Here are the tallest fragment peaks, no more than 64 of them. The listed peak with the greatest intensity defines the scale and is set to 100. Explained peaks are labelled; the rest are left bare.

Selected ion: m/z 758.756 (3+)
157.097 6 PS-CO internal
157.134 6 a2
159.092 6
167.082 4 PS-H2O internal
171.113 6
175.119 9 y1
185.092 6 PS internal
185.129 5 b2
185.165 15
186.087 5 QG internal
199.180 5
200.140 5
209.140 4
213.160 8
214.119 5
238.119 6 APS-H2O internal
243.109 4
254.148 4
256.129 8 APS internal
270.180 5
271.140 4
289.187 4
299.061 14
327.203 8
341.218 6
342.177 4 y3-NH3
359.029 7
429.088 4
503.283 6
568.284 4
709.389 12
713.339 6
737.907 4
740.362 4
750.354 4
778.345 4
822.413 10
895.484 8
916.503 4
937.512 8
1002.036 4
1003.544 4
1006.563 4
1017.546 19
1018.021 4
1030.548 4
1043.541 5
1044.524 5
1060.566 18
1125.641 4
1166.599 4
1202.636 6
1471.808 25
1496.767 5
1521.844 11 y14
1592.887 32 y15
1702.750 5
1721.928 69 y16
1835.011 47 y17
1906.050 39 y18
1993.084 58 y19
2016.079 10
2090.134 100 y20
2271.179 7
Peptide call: LAPSALEATQIRPLATPQGSPR [90%]
Modified residues: none
Theoretical neutral mass: 2273.2492 Da
Bond coverage: 8 of 21
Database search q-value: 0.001
Observed mass: 2273.246 Da
Order not fixed by the main ion series: L1-A2, T9-P21

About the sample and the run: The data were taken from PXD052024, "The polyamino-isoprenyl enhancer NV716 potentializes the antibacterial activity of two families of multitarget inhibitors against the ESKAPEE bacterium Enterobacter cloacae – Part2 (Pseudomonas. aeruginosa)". The sample is from Pseudomonas aeruginosa BWHPSA046. The sample: strain: PAO1; material: total cell lysate; extract: streptavidin enrichment of desthiobiotin-clicked proteins. Digestion of the proteins employed trypsin. The mass spectrometer was Q Exactive Plus. These are deconvoluted peaks, so an ion of higher charge, the precursor included, can appear at its 1+ m/z.